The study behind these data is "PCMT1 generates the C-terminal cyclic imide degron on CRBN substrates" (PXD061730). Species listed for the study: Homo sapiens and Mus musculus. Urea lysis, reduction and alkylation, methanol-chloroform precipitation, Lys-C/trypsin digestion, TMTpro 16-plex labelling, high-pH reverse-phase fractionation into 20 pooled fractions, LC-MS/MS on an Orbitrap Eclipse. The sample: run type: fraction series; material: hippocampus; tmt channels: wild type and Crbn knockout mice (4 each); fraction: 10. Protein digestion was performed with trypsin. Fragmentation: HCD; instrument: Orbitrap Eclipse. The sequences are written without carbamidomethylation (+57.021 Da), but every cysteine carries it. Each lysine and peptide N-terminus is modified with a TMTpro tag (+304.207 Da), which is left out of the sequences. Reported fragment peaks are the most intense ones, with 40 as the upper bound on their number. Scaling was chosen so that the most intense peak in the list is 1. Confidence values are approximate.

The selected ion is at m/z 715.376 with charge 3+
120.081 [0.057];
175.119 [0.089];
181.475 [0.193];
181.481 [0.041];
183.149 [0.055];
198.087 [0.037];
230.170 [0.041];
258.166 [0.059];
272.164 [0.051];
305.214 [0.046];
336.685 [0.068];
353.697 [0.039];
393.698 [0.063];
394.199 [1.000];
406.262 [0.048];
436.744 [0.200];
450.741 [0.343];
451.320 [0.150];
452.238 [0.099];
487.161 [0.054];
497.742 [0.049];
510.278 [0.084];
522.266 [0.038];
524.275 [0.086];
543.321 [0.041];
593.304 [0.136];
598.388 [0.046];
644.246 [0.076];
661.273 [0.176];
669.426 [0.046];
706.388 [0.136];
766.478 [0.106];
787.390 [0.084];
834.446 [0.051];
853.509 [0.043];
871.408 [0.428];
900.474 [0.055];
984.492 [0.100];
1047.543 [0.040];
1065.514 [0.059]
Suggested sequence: THEDLFIIPIPNCDR
Match probability: 0.99
Alternative assignments: none
Chemical formula: C89[13C]7H151N23[15N]2O28S
Calculated monoisotopic mass: 2143.1057 Da
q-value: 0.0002
From protein: Insulin-like growth factor-binding protein 4 (Igfbp4, P47879)
Residues: 188-202
Measured neutral mass: 2143.106 Da
Stretches of unproven order: P9-I10, P11-D14
Fragment ions:
175.119,y1
661.273,y5
871.408,y7
984.492,y8
406.262,b1
543.321,b2
272.164,b2^2
336.685,b3^2
787.390,b4
394.199,b4^2
900.474,b5
450.741,b5^2
1047.543,b6
524.275,b6^2
644.246,y5-17
487.161,int(PNCD)
120.081,Imm-F
305.214,cleaved tag
Probable second peptide in the scan: GCALQCAILSPAFK [z=3] - y1 451.320, b2 522.266, b3 593.304, y2 598.388, y3 669.426, b4 706.388, y4 766.478, b5 834.446, y5 853.509, b7 1065.514